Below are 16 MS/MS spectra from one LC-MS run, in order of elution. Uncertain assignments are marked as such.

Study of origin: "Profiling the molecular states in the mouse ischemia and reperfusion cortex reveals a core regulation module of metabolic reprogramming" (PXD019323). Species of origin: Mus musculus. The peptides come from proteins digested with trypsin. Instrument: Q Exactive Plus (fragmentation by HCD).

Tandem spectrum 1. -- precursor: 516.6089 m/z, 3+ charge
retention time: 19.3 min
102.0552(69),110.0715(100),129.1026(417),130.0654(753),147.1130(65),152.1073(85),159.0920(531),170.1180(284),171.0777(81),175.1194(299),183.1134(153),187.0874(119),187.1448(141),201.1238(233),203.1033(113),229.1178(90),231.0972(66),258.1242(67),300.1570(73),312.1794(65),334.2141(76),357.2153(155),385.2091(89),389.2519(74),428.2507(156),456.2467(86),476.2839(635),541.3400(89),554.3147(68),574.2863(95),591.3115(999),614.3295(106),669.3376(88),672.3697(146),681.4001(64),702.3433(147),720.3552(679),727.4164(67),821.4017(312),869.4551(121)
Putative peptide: IKDIAWTEDSK(+86.04)R
Confidence: 90%
PTMs: hydroxyisobutyrylation on K11 | Intensity explained: 61% | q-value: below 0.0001 | Source protein: WD repeat-containing protein 1 (Wdr1, O88342)
Matched peaks:
102.0552	imm(E)
159.0920	imm(W)
175.1194	y(1)
201.1238	DI-CO internal
203.1033	TE-CO internal
229.1178	DI internal
231.0972	TE internal
258.1242	AW internal
300.1570	DIA internal
357.2153	b(3)
389.2519	y(2)
428.2507	KDIA internal
476.2839	y(3)
541.3400	b(5)
574.2863	y(4)-NH3
591.3115	y(4)
702.3433	y(5)-H2O
720.3552	y(5)
727.4164	b(6)
821.4017	y(6)

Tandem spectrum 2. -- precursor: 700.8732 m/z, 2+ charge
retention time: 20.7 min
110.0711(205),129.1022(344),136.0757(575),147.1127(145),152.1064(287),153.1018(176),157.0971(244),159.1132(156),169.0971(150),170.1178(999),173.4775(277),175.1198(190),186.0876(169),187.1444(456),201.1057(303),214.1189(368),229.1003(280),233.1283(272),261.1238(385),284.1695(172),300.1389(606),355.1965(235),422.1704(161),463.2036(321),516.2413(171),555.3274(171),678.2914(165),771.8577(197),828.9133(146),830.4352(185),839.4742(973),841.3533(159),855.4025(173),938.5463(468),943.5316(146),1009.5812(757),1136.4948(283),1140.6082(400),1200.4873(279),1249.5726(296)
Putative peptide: YPMAVGLNK(+86.04)GHK
Confidence: 85%
Alternatives: other [15%]
PTMs: hydroxyisobutyrylation on K9 | Intensity explained: 47% | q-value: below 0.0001 | Source protein: Large ribosomal subunit protein eL36 (Rpl36, P47964)
Matched peaks:
110.0711	imm(H)
129.1022	y(1)-H2O
136.0757	imm(Y)
147.1127	y(1)
233.1283	a(2)
261.1238	b(2)
284.1695	y(2)
300.1389	PMA internal
463.2036	b(4)
555.3274	y(4)
839.4742	y(7)
938.5463	y(8)
1009.5812	y(9)
1140.6082	y(10)

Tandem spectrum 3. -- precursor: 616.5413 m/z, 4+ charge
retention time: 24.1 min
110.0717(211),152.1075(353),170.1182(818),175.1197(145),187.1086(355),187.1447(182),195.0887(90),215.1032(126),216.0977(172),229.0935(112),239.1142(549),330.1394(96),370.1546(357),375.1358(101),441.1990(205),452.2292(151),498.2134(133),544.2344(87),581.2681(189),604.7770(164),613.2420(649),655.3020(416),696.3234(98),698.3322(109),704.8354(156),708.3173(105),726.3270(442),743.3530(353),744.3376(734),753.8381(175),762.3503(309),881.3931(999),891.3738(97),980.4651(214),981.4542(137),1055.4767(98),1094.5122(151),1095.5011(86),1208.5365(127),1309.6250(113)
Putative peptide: THMQDLK(+86.04)DVTNNVHYENYR
Confidence: 90%
PTMs: hydroxyisobutyrylation on K7 | Intensity explained: 77% | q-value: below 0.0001 | Source protein: Septin-7 (Septin7, O55131)
Matched peaks:
110.0717	imm(H)
175.1197	y(1)
187.1086	DV-CO internal
215.1032	DV internal
216.0977	TN internal
229.0935	NN internal
239.1142	b(2)
330.1394	TNN internal
370.1546	b(3)
375.1358	MQD internal
441.1990	y(6)²⁺
452.2292	y(3)
498.2134	b(4)
581.2681	y(4)
604.7770	y(9)²⁺
613.2420	b(5)
655.3020	y(10)²⁺
696.3234	y(11)-NH3²⁺
698.3322	a(6)
704.8354	y(11)²⁺
708.3173	b(6)-H2O
726.3270	b(6)
744.3376	y(5)
753.8381	y(12)-NH3²⁺
762.3503	y(12)²⁺
881.3931	y(6)
980.4651	y(7)
1055.4767	b(8)
1094.5122	y(8)
1208.5365	y(9)

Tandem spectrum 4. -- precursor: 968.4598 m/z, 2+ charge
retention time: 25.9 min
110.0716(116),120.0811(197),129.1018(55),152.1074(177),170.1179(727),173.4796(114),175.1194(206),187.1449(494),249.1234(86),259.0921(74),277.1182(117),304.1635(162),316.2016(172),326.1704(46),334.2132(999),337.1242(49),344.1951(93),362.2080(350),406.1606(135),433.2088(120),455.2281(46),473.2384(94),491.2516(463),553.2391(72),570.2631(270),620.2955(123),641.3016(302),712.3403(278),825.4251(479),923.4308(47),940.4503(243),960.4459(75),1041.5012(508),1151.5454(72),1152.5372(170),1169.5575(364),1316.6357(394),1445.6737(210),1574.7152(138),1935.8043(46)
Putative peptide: K(+86.04)FEEFQTDLAAHEER
Confidence: 90%
PTMs: hydroxyisobutyrylation on K1 | Intensity explained: 83% | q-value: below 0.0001 | Source protein: Spectrin alpha chain, non-erythrocytic 1 (Sptan1, P16546)
Matched peaks:
110.0716	imm(H)
120.0811	imm(F)
175.1194	y(1)
187.1449	a(1)
249.1234	FE-CO internal
259.0921	EE internal
277.1182	FE internal
304.1635	y(2)
334.2132	a(2)
344.1951	b(2)-H2O
362.2080	b(2)
406.1606	FEE internal
433.2088	y(3)
473.2384	b(3)-H2O
491.2516	b(3)
553.2391	y(4)-NH3
570.2631	y(4)
620.2955	b(4)
641.3016	y(5)
712.3403	y(6)
825.4251	y(7)
923.4308	y(8)-NH3
940.4503	y(8)
1041.5012	y(9)
1151.5454	y(10)-H2O
1152.5372	y(10)-NH3
1169.5575	y(10)
1316.6357	y(11)
1445.6737	y(12)
1574.7152	y(13)

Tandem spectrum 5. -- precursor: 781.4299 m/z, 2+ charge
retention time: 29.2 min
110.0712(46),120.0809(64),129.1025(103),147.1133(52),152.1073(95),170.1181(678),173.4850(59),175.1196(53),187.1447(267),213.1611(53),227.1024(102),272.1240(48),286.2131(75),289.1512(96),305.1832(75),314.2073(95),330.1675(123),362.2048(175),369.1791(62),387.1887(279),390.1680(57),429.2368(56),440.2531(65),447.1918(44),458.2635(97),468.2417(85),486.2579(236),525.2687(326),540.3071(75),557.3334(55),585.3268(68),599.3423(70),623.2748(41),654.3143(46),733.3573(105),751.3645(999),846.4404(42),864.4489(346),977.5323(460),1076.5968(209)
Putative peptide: VGDK(+86.04)VLLPEYGGTK
Confidence: 90%
PTMs: hydroxyisobutyrylation on K4 | Intensity explained: 73% | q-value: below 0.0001
Matched peaks:
129.1025	a(2)
147.1133	y(1)
213.1611	VL internal
227.1024	PE internal
272.1240	b(3)
286.2131	K(+86.04)V-CO internal
305.1832	y(3)
314.2073	K(+86.04)V internal
330.1675	DK(+86.04) internal
362.2048	y(4)
387.1887	GDK(+86.04) internal
390.1680	PEY internal
429.2368	DK(+86.04)V internal
447.1918	PEYG internal
458.2635	a(4)
468.2417	b(4)-H2O
486.2579	b(4)
525.2687	y(5)
557.3334	a(5)
585.3268	b(5)
654.3143	y(6)
733.3573	y(7)-H2O
751.3645	y(7)
846.4404	y(8)-H2O
864.4489	y(8)
977.5323	y(9)
1076.5968	y(10)

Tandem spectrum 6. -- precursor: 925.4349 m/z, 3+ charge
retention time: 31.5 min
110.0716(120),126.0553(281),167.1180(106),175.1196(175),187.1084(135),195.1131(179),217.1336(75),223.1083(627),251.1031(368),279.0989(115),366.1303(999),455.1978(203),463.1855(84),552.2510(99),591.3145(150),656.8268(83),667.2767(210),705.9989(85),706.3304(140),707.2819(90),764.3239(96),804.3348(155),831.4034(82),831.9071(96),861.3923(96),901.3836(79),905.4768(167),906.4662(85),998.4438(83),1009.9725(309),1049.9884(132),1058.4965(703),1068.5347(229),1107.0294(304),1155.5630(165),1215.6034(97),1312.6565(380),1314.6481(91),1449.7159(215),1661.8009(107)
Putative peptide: SYDVPPPPMEPDHPFYSNISK(+86.04)DR
Confidence: 85%
Alternatives: other [15%]
PTMs: hydroxyisobutyrylation on K21 | Intensity explained: 79% | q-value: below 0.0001 | Source protein: Phosphoglycerate mutase 1 (Pgam1, Q9DBJ1)
Matched peaks:
110.0716	imm(H)
167.1180	PP-CO internal
175.1196	y(1)
195.1131	PP internal
223.1083	a(2)
251.1031	b(2)
279.0989	YD internal
366.1303	b(3)
455.1978	PPME internal
552.2510	PPPME internal
591.3145	y(4)
656.8268	y(10)²⁺
667.2767	PPMEPD internal
707.2819	PMEPDH internal
831.4034	y(13)²⁺
831.9071	y(13)²⁺ iso1
905.4768	y(7)
1009.9725	y(16)²⁺
1049.9884	y(17)-NH3²⁺
1058.4965	y(17)²⁺
1068.5347	y(8)
1107.0294	y(18)²⁺
1215.6034	y(9)
1312.6565	y(10)
1449.7159	y(11)
1661.8009	y(13)

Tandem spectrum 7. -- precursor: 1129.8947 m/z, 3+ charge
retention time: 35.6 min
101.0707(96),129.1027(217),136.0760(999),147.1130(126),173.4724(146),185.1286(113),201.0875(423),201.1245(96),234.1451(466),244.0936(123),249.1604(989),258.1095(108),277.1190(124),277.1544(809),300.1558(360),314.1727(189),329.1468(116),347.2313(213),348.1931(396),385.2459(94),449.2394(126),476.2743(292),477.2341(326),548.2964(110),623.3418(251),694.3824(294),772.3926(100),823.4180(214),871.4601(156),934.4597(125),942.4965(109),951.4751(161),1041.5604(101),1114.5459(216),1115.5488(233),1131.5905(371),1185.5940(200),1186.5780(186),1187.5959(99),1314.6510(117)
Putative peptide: YLAEVAAGDDK(+86.04)KGIVDQSQQAYQEAFEISK
Confidence: 20%
Alternatives: YLAEVAAGDDKK(+86.04)GIVDQSQQAYQEAFEISK [20%]; other [60%]
Matched peaks for the first candidate:
101.0707	imm(Q)
129.1027	y(1)-H2O
136.0760	imm(Y)
147.1130	y(1)
185.1286	LA internal
201.0875	AE internal
201.1245	IS internal
234.1451	y(2)
244.0936	DQ internal
249.1604	a(2)
258.1095	QE internal
277.1190	FE internal
277.1544	b(2)
300.1558	AEV internal
314.1727	LAE internal
329.1468	QEA internal
347.2313	y(3)
348.1931	b(3)
449.2394	a(4)
476.2743	y(4)
477.2341	b(4)
623.3418	y(5)
694.3824	y(6)
823.4180	y(7)
934.4597	y(8)-NH3
951.4751	y(8)
1114.5459	y(9)
1115.5488	y(9) iso1
1185.5940	y(10)

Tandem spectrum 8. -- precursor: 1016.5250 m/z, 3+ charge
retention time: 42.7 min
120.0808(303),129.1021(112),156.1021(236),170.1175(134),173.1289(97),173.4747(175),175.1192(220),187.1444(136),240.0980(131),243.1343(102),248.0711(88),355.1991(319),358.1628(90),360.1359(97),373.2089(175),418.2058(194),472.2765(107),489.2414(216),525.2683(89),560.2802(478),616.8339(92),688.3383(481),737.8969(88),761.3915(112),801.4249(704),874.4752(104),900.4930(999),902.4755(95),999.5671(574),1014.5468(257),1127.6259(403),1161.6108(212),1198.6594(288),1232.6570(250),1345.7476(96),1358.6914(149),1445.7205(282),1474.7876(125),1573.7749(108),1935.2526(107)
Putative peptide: ATK(+72.02)VGKDELFALEQSC(+57.02)AQVVLQAANER
Confidence: 90%
PTMs: lactylation on K3 and carbamidomethylation on C16 | Intensity explained: 83% | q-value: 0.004 | Source protein: Fascin (Fscn1, Q61553)
Matched peaks:
120.0808	imm(F)
175.1192	y(1)
243.1343	EL internal
248.0711	SC(+57.02) internal
355.1991	b(3)-H2O
358.1628	DEL internal
360.1359	C(+57.02)AQ internal
373.2089	b(3)
418.2058	y(3)
472.2765	b(4)
489.2414	y(4)
560.2802	y(5)
616.8339	b(11)²⁺
688.3383	y(6)
737.8969	b(13)²⁺
801.4249	y(7)
900.4930	y(8)
999.5671	y(9)
1014.5468	b(9)
1127.6259	y(10)
1161.6108	b(10)
1198.6594	y(11)
1232.6570	b(11)
1345.7476	b(12)
1358.6914	y(12)
1445.7205	y(13)
1474.7876	b(13)
1573.7749	y(14)

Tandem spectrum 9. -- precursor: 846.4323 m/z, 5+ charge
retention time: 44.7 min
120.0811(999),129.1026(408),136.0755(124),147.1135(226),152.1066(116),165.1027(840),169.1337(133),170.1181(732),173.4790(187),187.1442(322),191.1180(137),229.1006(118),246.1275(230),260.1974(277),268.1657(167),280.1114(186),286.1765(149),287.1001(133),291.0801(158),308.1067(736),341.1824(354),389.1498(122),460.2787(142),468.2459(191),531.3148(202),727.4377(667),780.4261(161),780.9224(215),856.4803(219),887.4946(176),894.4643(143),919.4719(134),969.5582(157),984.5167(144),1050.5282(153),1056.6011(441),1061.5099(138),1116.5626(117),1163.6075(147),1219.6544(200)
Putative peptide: FC(+57.02)LDN(+0.98)GAK(+86.04)SVVLMSHLGRPDGVPMPDKYSLEPVAAELK
Confidence: 35%
Alternatives: other [65%]
Matched peaks:
120.0811	imm(F)
129.1026	y(1)-H2O
136.0755	imm(Y)
147.1135	y(1)
229.1006	PM internal
260.1974	y(2)
268.1657	PVA internal
280.1114	a(2)
286.1765	AK(+86.04) internal
308.1067	b(2)
341.1824	PDK internal
389.1498	C(+57.02)LD internal
460.2787	y(4)
468.2459	PVAAE internal
531.3148	y(5)
727.4377	y(7)
780.4261	y(14)²⁺
780.9224	y(14)²⁺ iso1
856.4803	y(8)
894.4643	y(16)²⁺
969.5582	y(9)
1056.6011	y(10)
1219.6544	y(11)

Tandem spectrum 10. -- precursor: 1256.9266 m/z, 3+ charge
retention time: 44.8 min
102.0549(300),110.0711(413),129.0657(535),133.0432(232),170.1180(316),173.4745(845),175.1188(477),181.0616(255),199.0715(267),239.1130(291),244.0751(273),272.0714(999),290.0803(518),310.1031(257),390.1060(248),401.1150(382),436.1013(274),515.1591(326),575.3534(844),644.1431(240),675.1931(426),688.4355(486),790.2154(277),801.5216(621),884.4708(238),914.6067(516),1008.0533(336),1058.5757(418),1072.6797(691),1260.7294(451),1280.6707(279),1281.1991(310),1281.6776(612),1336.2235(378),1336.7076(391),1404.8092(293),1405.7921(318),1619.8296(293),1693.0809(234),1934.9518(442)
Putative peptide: EC(+57.02)ENC(+57.02)DC(+57.02)LQGFQLTHSLGGGTGSGMGTLLISK(+86.04)VR
Confidence: 40%
Alternatives: other [60%]
Matched peaks:
102.0549	a(1)
110.0711	imm(H)
133.0432	imm(C(cam))
175.1188	y(1)
239.1130	TH internal
272.0714	b(2)-H2O
290.0803	b(2)
390.1060	NC(+57.02)D internal
401.1150	b(3)-H2O
515.1591	b(4)-H2O
575.3534	y(4)
675.1931	b(5)-H2O
688.4355	y(5)
790.2154	b(6)-H2O
801.5216	y(6)
914.6067	y(7)
1072.6797	y(9)
1260.7294	y(11)
1280.6707	y(25)²⁺
1404.8092	y(13)

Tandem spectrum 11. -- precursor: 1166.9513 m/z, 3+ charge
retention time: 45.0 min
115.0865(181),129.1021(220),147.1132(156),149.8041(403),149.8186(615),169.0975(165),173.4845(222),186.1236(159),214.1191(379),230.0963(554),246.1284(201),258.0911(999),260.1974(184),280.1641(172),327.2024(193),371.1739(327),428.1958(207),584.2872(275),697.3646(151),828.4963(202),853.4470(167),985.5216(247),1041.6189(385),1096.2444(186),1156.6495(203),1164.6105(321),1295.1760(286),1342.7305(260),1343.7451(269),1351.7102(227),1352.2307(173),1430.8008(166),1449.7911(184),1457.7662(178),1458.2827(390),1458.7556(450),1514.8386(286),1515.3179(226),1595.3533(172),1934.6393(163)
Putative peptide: VNPC(+57.02)IGGVILFHETLYQK(+86.04)ADDGRPFPQVIK as its M+1 isotope
Confidence: 30%
Alternatives: VNPC(+57.02)IGGVILFHETLYQ(+0.98)K(+86.04)ADDGRPFPQVIK [5%]; other [65%]
Matched peaks for the first candidate:
129.1021	y(1)-H2O
147.1132	y(1)
186.1236	a(2)
214.1191	b(2)
260.1974	y(2)
327.2024	IGGV internal
371.1739	PC(+57.02)I internal
428.1958	PC(+57.02)IG internal
584.2872	b(5)
828.4963	y(7)
1041.6189	y(9)
1156.6495	y(10)
1164.6105	y(19)²⁺
1342.7305	y(12)
1343.7451	y(12) iso1
1457.7662	y(25)²⁺

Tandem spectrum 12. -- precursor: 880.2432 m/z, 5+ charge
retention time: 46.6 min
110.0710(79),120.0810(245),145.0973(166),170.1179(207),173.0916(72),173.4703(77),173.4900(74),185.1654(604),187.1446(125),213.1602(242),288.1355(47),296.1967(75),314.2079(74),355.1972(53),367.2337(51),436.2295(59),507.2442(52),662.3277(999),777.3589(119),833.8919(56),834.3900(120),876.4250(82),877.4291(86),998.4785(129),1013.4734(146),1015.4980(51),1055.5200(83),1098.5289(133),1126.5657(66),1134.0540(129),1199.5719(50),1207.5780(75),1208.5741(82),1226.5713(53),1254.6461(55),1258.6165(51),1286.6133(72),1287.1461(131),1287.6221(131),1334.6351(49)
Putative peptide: VITAFNDGLNHLDSLK(+86.04)GTFASLSELHC(+57.02)DKLHVDPENFR as its M+1 isotope
Confidence: 40%
Alternatives: other [60%]
Matched peaks:
110.0710	imm(H)
120.0810	imm(F)
145.0973	TA-CO internal
173.0916	TA internal
185.1654	a(2)
213.1602	b(2)
296.1967	b(3)-H2O
314.2079	b(3)
367.2337	b(4)-H2O
436.2295	y(3)
507.2442	y(8)²⁺
662.3277	y(5)
777.3589	y(6)
833.8919	y(13)²⁺
834.3900	y(13)²⁺ iso1
876.4250	y(7)
877.4291	y(7) iso1
998.4785	y(16)²⁺
1013.4734	y(8)
1098.5289	y(18)²⁺
1126.5657	y(9)
1134.0540	y(19)²⁺
1207.5780	y(20)²⁺
1254.6461	y(10)
1286.6133	y(22)²⁺

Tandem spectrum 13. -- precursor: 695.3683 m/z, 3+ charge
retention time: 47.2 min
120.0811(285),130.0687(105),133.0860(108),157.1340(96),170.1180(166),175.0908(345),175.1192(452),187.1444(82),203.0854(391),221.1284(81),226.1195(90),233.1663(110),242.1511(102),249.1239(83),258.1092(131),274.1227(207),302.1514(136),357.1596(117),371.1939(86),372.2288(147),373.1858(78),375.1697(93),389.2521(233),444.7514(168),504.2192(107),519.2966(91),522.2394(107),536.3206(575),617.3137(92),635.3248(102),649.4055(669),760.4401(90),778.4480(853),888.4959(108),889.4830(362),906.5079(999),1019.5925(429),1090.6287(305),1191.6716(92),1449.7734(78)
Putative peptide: MAATFIGNSTAIQELFK(+86.04)R
Confidence: 90%
PTMs: hydroxyisobutyrylation on K17 | Intensity explained: 88% | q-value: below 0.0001 | Source protein: Tubulin beta-4A chain (Tubb4a, Q9D6F9)
Matched peaks:
120.0811	imm(F)
175.0908	a(2)
175.1192	y(1)
203.0854	b(2)
221.1284	TF-CO internal
242.1511	IQ internal
249.1239	TF internal
258.1092	QE internal
274.1227	b(3)
357.1596	b(4)-H2O
371.1939	IQE internal
372.2288	y(2)-NH3
375.1697	b(4)
389.2521	y(2)
444.7514	y(6)-H2O²⁺
519.2966	y(3)-NH3
522.2394	b(5)
536.3206	y(3)
617.3137	b(6)-H2O
635.3248	b(6)
649.4055	y(4)
760.4401	y(5)-H2O
778.4480	y(5)
888.4959	y(6)-H2O
889.4830	y(6)-NH3
906.5079	y(6)
1019.5925	y(7)
1090.6287	y(8)
1191.6716	y(9)
1449.7734	y(12)

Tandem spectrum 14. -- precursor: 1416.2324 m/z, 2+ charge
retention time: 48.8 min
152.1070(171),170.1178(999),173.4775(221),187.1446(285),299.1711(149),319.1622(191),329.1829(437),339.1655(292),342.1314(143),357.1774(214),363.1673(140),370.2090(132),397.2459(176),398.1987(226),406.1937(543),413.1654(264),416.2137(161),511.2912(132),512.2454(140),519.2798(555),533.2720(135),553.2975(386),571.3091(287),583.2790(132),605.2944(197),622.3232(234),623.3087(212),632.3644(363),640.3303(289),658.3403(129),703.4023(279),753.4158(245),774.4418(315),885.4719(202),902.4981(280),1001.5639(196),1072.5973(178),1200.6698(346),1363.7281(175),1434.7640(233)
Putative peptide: ELNK(+86.04)SINPDEAVAYGAAVQAAILSGDK as its M+1 isotope
Confidence: 90%
PTMs: hydroxyisobutyrylation on K4 | Intensity explained: 70% | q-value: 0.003 | Source protein: Heat shock cognate 71 kDa protein (Hspa8, P63017)
Matched peaks:
299.1711	AVQ internal
319.1622	y(3)
329.1829	a(3)
339.1655	b(3)-H2O
342.1314	PDE internal
357.1774	b(3)
363.1673	AYGA internal
370.2090	AAVQ internal
406.1937	y(4)
413.1654	PDEA internal
416.2137	NK(+86.04)S internal
519.2798	y(5)
553.2975	b(4)-H2O
571.3091	b(4)
583.2790	PDEAVA internal
632.3644	y(6)
640.3303	b(5)-H2O
658.3403	b(5)
703.4023	y(7)
753.4158	b(6)-H2O
774.4418	y(8)
885.4719	b(7)
902.4981	y(9)
1001.5639	y(10)
1072.5973	y(11)
1200.6698	y(13)
1363.7281	y(14)
1434.7640	y(15)

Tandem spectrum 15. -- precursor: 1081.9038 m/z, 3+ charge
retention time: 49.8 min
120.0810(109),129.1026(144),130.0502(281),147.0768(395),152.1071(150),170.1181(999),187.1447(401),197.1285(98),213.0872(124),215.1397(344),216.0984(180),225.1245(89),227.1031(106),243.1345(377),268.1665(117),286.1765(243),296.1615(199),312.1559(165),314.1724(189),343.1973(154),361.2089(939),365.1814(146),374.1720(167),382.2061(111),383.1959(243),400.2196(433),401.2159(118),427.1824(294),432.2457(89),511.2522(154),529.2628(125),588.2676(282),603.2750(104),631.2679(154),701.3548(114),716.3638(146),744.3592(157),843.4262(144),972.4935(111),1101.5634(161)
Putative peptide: ELASQPDVDGFLVGGASLKPEFVDIINAK(+86.04)Q
Confidence: 40%
Alternatives: other [60%]
Matched peaks:
120.0810	imm(F)
130.0502	y(1)-NH3
147.0768	y(1)
213.0872	PD internal
215.1397	a(2)
216.0984	SQ internal
225.1245	b(2)-H2O
227.1031	PE internal
243.1345	b(2)
286.1765	a(3)
296.1615	b(3)-H2O
312.1559	PDV internal
314.1724	b(3)
343.1973	y(2)-H2O
361.2089	y(2)
374.1720	PEF internal
383.1959	b(4)-H2O
400.2196	NAK(+86.04) internal
427.1824	PDVD internal
432.2457	y(3)
511.2522	b(5)-H2O
529.2628	b(5)
588.2676	PEFVD internal
701.3548	PEFVDI internal

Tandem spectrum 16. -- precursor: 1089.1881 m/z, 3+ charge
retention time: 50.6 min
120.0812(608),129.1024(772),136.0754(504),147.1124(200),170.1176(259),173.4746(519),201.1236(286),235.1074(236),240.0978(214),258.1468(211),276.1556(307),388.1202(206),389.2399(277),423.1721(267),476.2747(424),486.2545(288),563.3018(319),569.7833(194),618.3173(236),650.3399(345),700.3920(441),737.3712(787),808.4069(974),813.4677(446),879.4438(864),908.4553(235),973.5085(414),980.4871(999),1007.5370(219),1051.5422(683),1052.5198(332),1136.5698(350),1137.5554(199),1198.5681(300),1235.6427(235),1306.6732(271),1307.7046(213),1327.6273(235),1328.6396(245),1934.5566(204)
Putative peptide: DIKEK(+86.04)LC(+57.02)YVALDFEQEM(+15.99)ATAASSSSLEK
Confidence: 85%
Alternatives: DIK(+86.04)EKLC(+57.02)YVALDFEQEM(+15.99)ATAASSSSLEK [5%]
PTMs: hydroxyisobutyrylation on K5, carbamidomethylation on C7 and oxidation on M17 | Intensity explained: 80% | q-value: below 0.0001
Matched peaks for the first candidate:
120.0812	imm(F)
129.1024	y(1)-H2O
136.0754	imm(Y)
147.1124	y(1)
201.1236	a(2)
258.1468	y(2)-H2O
276.1556	y(2)
389.2399	y(3)
423.1721	C(+57.02)YV internal
476.2747	y(4)
486.2545	b(4)
563.3018	y(5)
618.3173	b(9)²⁺
650.3399	y(6)
700.3920	b(5)
737.3712	y(7)
808.4069	y(8)
813.4677	b(6)
879.4438	y(9)
973.5085	b(7)
980.4871	y(10)
1051.5422	y(11)
1136.5698	b(8)
1198.5681	y(12)
1235.6427	b(9)
1306.6732	b(10)
1327.6273	y(13)
1328.6396	y(13) iso1